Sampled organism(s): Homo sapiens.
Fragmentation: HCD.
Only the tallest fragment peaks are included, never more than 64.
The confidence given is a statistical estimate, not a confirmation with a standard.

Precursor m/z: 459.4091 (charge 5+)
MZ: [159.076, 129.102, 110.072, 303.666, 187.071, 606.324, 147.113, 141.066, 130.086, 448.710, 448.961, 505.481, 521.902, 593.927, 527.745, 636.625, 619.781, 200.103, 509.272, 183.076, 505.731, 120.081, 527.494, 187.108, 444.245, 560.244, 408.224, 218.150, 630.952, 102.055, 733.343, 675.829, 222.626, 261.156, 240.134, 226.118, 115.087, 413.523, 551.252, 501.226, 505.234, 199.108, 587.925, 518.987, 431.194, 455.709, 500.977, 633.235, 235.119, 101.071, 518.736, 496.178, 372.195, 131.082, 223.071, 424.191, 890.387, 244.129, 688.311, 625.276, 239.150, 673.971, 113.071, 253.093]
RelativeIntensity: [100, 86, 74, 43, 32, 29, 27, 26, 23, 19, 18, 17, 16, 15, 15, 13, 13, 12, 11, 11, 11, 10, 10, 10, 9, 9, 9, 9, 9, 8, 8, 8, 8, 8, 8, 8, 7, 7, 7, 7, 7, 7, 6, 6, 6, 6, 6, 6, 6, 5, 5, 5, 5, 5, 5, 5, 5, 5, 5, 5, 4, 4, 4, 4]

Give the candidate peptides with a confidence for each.
DAAQKTDTSHHDQDHPTFNK, probability 99%

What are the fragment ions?
a2 159.076
y1-18 129.102
imm(H) 110.072
y5^2 303.666
b2 187.071
y5 606.324
y1 147.113
y1-17 130.086
y13^3 521.902
y15^3 593.927
y16^3 636.625
y10^2 619.781
internal AQ 200.103
y4 509.272
imm(F) 120.081
y14^3 560.244
y3 408.224
y2 261.156
y10^3 413.523
y9^2 551.252
internal PT 199.108
internal HP 235.119
imm(Q) 101.071
internal HDQD 496.178
y6^2 372.195
y2^2 131.082
y15^2 890.387
y2-17 244.129
y11^2 688.311
internal HD 253.093

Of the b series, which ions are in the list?
b2.